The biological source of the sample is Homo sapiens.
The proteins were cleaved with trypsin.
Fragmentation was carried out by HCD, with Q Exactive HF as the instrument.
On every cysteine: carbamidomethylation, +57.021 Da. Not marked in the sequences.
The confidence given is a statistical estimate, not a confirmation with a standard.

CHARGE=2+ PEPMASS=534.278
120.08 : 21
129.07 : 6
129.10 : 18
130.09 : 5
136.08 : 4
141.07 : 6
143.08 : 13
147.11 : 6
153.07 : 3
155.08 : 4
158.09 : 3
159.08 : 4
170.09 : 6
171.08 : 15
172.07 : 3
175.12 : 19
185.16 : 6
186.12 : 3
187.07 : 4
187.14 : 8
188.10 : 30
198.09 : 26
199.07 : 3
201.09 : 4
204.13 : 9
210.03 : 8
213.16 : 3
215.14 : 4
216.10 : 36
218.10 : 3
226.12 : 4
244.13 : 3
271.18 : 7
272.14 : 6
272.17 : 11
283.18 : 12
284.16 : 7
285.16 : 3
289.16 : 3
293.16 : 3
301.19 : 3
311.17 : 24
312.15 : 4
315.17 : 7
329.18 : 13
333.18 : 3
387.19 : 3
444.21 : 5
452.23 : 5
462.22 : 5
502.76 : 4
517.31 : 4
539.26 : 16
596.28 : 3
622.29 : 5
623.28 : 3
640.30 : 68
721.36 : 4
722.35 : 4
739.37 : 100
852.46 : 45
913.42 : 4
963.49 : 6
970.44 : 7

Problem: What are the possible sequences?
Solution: NTIVTSYNR
Assignment confidence: firm

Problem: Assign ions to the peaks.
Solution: 175.12 = y1; 289.16 = y2; 452.23 = y3; 539.26 = y4; 640.30 = y5; 739.37 = y6; 852.46 = y7; 216.10 = b2; 329.18 = b3; 158.09 = y1-NH3; 272.14 = y2-NH3; 622.29 = y5-H2O; 623.28 = y5-NH3; 721.36 = y6-H2O; 722.35 = y6-NH3; 198.09 = b2-H2O; 199.07 = b2-NH3; 311.17 = b3-H2O; 312.15 = b3-NH3; 188.10 = a2; 301.19 = a3; 185.16 = int IV-CO; 187.14 = int TI-CO; 213.16 = int IV; 215.14 = int TI; 136.08 = Y immonium

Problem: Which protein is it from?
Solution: Aconitate hydratase, mitochondrial (ACO2, Q99798), residues 466 to 474.